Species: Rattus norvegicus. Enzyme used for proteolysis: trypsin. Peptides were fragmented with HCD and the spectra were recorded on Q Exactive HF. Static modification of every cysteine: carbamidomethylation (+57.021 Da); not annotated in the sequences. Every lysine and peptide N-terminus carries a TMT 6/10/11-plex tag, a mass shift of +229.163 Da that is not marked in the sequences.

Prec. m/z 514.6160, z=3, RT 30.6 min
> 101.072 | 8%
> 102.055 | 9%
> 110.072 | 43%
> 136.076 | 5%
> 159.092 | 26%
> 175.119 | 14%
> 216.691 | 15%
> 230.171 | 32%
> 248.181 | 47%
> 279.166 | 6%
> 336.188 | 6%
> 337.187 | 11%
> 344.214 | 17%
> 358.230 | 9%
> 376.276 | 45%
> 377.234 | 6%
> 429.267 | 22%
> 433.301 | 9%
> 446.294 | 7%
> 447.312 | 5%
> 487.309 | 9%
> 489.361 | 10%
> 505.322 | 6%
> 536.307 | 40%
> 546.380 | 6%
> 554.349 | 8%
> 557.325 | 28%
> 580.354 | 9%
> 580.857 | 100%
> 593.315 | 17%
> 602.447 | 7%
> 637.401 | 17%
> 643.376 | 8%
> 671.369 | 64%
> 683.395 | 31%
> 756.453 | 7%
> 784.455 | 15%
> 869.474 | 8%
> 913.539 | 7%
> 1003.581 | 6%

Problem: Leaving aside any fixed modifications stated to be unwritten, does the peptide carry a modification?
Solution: No, none to report.

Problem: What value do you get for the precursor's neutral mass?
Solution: 1540.826 Da, the result of (m/z minus 1.00728) times 3.

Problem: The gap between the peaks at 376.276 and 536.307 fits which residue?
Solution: A gap of 160.031 fits cysteine (C) with carbamidomethylation, residue mass 160.031.

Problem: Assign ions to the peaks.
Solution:
376.28 y1+
536.31 y2+
337.19 y3++
344.21 b1+
554.35 b3+
683.40 b4+
869.47 b5+
102.06 immonium E
110.07 immonium H
159.09 immonium W
230.17 tag ion

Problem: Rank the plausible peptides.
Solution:
1. NPLEWHCK (99%)

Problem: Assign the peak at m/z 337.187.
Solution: The ion y3++ gives the peak at m/z 337.187; it corresponds to the last 3 residues (HCK), charge 2+.

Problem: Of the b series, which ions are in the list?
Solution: b1, b3, b4 and b5.

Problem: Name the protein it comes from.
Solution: Neurofibromin (Nf1, P97526), residues 2346 to 2353.